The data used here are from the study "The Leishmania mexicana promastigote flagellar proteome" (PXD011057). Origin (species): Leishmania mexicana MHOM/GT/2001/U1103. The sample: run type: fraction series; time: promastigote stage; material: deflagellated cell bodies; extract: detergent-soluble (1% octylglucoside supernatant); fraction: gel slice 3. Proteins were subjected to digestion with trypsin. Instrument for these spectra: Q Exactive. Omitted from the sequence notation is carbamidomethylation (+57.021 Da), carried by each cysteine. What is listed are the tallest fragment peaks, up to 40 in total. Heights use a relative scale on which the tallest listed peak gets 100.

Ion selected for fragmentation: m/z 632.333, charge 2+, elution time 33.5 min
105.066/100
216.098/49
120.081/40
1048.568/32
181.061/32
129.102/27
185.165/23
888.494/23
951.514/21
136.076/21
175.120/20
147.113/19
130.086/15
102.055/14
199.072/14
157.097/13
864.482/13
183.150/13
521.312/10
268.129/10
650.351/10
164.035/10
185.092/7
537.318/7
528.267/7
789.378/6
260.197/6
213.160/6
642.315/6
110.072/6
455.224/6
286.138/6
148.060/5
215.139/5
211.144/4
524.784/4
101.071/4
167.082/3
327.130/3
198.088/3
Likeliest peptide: SQPSTLENFLK
Reliability: 99%
Modified residues: none
Elemental formula: C56H90N14O19
Intensity explained: 49%
Organism: Leishmania mexicana
Observed mass: 1262.651 Da
Stretches of unproven order: S1-Q2, T5-L6, N8-F9
Labelled peaks:
147.113 → y1
260.197 → y2
521.312 → y4
650.351 → y5
864.482 → y7
951.514 → y8
1048.568 → y9
524.784 → y9++
216.098 → b2
129.102 → y1-H2O
130.086 → y1-NH3
198.088 → b2-H2O
199.072 → b2-NH3
268.129 → PST-H2O internal
286.138 → PST internal
528.267 → PSTLE internal
101.071 → immonium Q
102.055 → immonium E
120.081 → immonium F